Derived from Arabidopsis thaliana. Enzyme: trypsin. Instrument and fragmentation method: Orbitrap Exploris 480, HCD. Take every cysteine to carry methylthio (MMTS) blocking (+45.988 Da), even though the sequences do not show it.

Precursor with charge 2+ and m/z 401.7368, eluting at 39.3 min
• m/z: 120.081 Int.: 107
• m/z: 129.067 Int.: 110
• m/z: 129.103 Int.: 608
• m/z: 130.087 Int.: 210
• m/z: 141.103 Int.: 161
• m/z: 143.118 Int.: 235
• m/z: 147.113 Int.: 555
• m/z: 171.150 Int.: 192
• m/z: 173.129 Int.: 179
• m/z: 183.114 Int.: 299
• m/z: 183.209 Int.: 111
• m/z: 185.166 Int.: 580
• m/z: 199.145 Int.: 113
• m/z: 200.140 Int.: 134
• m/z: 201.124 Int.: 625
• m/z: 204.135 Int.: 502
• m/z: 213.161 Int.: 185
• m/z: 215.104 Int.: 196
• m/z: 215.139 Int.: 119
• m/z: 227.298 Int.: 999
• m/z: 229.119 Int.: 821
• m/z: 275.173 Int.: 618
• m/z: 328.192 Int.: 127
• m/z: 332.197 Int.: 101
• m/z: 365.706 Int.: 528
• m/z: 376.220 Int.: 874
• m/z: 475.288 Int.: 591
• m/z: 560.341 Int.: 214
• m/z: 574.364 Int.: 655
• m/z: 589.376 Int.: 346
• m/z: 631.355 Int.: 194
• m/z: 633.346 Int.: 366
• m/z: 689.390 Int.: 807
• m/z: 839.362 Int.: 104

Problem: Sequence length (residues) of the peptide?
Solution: Residues: 8.

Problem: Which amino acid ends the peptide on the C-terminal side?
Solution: Lysine (K).

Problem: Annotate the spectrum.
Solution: 129.067: internal-AG, 129.103: y1-H2O, 130.087: y1-NH3, 147.113: y1, 171.150: internal-VV-CO, 199.145: internal-VV, 201.124: a2, 204.135: y2, 215.104: internal-DV, 229.119: b2, 275.173: y3, 328.192: b3, 376.220: y4, 475.288: y5, 574.364: y6, 689.390: y7

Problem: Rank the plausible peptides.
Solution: LDVVTAGK
Conf.: 99%

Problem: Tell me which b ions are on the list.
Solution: b2 and b3.

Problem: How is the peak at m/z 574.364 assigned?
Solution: m/z 574.364 is labelled y6, which refers to the last 6 residues (VVTAGK), charge 1+.

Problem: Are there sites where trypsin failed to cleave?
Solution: No, none.

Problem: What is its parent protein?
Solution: Probable pre-mRNA-splicing factor ATP-dependent RNA helicase DEAH5 (At3g26560, Q38953), residues 1041 to 1048 (shared; other genes: 2).